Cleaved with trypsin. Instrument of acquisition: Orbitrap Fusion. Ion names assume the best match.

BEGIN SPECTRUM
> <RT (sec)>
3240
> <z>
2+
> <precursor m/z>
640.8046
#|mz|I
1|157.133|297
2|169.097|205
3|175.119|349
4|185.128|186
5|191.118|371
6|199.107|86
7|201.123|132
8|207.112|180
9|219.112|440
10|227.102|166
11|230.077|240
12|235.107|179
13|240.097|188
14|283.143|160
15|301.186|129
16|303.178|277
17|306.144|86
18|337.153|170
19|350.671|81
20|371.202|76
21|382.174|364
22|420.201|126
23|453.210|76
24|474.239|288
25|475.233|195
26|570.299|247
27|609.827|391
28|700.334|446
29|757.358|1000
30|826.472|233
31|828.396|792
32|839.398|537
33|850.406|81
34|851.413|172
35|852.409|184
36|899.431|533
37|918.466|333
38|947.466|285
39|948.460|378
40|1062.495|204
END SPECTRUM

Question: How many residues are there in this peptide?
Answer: Peptide length = 12 residues.

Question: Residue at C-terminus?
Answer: R (arginine).

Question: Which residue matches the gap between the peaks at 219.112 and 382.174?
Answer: The separation is 163.062, consistent with tyrosine (Y) at residue mass 163.063.

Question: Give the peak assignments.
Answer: {"y1": 175.119, "y2": 303.178, "y4": 474.239, "y6": 700.334, "y6^2+": 350.671, "y7": 757.358, "y8": 828.396, "y9": 899.431, "y10": 1062.495, "b2": 219.112, "b3": 382.174, "b4": 453.210, "a2": 191.118, "internal-PE-28": 199.107, "internal-YA-28": 207.112, "internal-PE": 227.102, "internal-YA": 235.107, "internal-YAA": 306.144}

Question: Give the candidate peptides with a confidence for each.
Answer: AFYAAGPENGQR
Chance of being right: 0.99

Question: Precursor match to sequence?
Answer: Theoretical m/z = 640.8046, thus error = +0.1 ppm.